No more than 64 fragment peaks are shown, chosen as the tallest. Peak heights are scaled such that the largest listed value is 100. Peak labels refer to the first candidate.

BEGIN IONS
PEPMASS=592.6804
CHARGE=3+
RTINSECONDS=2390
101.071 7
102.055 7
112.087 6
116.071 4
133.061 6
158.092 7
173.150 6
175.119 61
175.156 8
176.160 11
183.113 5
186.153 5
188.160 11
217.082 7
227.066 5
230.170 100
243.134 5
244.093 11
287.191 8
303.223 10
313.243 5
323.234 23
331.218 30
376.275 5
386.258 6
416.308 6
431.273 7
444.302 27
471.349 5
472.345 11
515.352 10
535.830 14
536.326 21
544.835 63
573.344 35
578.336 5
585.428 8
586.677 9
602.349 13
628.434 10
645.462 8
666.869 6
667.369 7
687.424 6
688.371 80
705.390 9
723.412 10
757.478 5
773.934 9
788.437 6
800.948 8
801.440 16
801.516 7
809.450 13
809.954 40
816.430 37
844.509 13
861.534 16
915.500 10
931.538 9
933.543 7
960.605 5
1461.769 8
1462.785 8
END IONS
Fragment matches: -
Possible peptides: unassigned
Neutral mass: 1775.019 Da

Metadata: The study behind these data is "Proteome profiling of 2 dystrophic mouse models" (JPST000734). The sample derives from Mus musculus. The sample: strain: C57BL/6 background; material: tibialis anterior muscle; health: mixed: healthy and Duchenne muscular dystrophy models; multiplexed genotypes: wild type, mdx, mdx52 (3 mice each); fraction: IEF fraction 59. Cleavage enzyme: trypsin. MS instrument: Q Exactive | fragmentation: HCD.